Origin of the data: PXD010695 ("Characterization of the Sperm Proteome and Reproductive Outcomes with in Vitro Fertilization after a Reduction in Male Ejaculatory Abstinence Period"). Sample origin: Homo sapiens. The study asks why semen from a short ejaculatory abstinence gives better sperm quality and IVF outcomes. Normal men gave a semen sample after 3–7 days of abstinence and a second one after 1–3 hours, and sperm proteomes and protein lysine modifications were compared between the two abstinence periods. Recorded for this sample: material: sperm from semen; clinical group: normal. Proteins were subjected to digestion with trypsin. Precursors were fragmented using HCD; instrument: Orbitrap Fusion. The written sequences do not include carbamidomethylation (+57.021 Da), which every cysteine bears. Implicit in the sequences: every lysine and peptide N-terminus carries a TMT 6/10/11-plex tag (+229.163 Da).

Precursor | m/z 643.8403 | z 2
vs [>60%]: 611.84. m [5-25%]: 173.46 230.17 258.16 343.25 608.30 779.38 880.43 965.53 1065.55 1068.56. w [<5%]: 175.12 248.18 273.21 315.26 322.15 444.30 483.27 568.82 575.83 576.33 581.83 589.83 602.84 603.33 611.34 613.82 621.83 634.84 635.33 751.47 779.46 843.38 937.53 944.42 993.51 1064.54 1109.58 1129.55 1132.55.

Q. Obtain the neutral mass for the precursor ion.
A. The expression (m/z − 1.00728) × 2 evaluates to 1285.666 Da.

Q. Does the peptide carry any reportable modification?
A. Yes; oxidation on M8.

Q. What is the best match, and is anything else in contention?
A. LTPTHGEM[+15.9949]R (prob. 99%)

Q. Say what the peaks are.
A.
m/z 611.84: precursor-CH4SO^2
m/z 230.17: whole tag
m/z 965.53: b7
m/z 258.16: y2-CH4SO
m/z 779.38: y7-CH4SO
m/z 343.25: b1
m/z 880.43: y8-CH4SO
m/z 444.30: b2
m/z 175.12: y1
m/z 635.33: precursor-NH3^2
m/z 322.15: y2
m/z 483.27: b7^2
m/z 944.42: y8
m/z 315.26: a1
m/z 937.53: a7
m/z 843.38: y7
m/z 779.46: b5
m/z 751.47: a5
m/z 634.84: precursor-H2O^2

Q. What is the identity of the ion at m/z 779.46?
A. At m/z 779.46: b5, corresponding to the first 5 residues (LTPTH), charge 1+.